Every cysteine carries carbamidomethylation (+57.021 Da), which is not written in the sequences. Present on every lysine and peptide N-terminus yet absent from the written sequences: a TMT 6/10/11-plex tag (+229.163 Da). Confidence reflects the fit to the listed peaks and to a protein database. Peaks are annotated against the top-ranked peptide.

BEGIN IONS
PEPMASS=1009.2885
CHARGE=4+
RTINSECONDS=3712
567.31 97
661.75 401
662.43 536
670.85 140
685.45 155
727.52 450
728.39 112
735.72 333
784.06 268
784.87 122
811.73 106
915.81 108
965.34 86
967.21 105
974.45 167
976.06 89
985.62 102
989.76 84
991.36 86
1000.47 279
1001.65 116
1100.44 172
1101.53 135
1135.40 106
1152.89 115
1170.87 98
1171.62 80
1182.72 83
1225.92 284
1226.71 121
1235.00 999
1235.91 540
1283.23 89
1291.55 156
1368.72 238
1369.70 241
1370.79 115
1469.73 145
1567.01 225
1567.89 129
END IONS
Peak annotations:
1235.00: y24^2
727.52: b13^2
735.72: y14^2
1000.47: b8
784.06: b14^2
1369.70: y13+i
1368.72: y13
974.45: y9
1291.55: y25^2
1469.73: y14
670.85: b12^2
1001.65: b8+i
1135.40: y22^2
1283.23: b24^2
Putative peptide: AMQAAGQIPATALLPTM(ox)TPDGLAVTPTPVPVVGSQMTR
Est. probability: 60%

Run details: Source organism: Homo sapiens. Recorded for this sample: material: cell line lysate. Proteolytic enzyme: trypsin. For these measurements the instrument was Orbitrap Fusion and fragmentation was done by CID. Expect fragment mass errors of up to 0.5 m/z.